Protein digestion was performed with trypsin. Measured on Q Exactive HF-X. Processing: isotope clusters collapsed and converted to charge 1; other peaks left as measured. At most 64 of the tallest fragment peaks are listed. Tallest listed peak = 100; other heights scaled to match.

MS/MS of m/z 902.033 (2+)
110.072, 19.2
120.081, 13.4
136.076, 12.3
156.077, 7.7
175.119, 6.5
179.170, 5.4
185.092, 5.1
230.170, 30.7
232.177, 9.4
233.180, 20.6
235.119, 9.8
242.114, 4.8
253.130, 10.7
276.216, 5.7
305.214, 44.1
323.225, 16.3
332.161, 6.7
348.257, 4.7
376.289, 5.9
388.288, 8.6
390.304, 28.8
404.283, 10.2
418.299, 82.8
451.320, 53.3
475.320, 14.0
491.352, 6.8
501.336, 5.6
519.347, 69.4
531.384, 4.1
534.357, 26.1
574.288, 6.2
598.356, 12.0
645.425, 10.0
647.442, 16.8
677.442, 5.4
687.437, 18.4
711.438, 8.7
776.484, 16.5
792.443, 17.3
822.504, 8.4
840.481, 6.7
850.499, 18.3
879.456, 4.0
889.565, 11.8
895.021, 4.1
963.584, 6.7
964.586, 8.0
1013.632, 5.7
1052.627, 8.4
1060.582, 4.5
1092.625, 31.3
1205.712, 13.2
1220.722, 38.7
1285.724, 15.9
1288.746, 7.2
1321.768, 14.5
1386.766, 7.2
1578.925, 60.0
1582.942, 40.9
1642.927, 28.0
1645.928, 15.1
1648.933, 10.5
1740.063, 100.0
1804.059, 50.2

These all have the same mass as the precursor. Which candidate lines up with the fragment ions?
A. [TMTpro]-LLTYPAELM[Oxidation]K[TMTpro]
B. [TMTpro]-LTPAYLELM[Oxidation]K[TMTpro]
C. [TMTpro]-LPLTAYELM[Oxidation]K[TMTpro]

[TMTpro]-LTPAYLELM[Oxidation]K[TMTpro] (B). Matches among the b and y ions: 9 for A, 11 for B and 8 for C.

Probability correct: 99%
Fragment ions:
- b1, 418.30
- b2, 519.35
- y1, 451.32
- tag ion, 305.21
- y8-CH4SO, 1220.72
- b7, 1092.63
- a1, 390.30
- y2-CH4SO, 534.36
- b4, 687.44
- b5, 850.50
- y3-CH4SO, 647.44
- y4-CH4SO, 776.48
- y9-CH4SO, 1321.77
- b8, 1205.71
- imm. Y, 136.08
- y2, 598.36
- y5-CH4SO, 889.57
- y3, 711.44
- y6-CH4SO, 1052.63
- a5, 822.50
- b6+i, 964.59
- b9-CH4SO, 1288.75
- a2, 491.35
- y4, 840.48
- PAY internal, 332.16
- b6, 963.58
- PAYLE internal, 574.29
- b2-H2O, 501.34